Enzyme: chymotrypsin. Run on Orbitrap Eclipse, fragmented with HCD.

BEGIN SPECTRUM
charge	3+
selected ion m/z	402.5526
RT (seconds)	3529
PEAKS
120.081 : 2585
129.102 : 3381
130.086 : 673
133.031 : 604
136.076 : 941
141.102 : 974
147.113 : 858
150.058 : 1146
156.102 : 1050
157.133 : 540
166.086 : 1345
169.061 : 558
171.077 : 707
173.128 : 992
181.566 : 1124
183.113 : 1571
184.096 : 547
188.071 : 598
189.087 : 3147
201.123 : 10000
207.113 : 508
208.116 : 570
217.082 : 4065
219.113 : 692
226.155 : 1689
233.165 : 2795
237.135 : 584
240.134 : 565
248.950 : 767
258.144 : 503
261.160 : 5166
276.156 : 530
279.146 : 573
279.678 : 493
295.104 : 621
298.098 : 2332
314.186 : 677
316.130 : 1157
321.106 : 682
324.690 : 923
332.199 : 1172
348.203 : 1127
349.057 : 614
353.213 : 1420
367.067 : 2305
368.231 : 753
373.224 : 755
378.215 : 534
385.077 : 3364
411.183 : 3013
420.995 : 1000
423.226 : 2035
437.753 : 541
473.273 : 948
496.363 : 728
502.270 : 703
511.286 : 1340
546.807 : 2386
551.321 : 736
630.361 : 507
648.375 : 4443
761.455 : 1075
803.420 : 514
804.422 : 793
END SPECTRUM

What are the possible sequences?
DLSELPKFEK
Confidence: firm, 99%
Other possibilities: nothing close

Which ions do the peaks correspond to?
m/z 147.11: y1+
m/z 276.16: y2+
m/z 423.23: y3+
m/z 551.32: y4+
m/z 648.38: y5+
m/z 324.69: y5++
m/z 761.46: y6+
m/z 129.10: y1-H2O+
m/z 130.09: y1-NH3+
m/z 258.14: y2-H2O+
m/z 630.36: y5-H2O+
m/z 201.12: a2+
m/z 373.22: PKF internal
m/z 502.27: PKFE internal
m/z 120.08: imm. F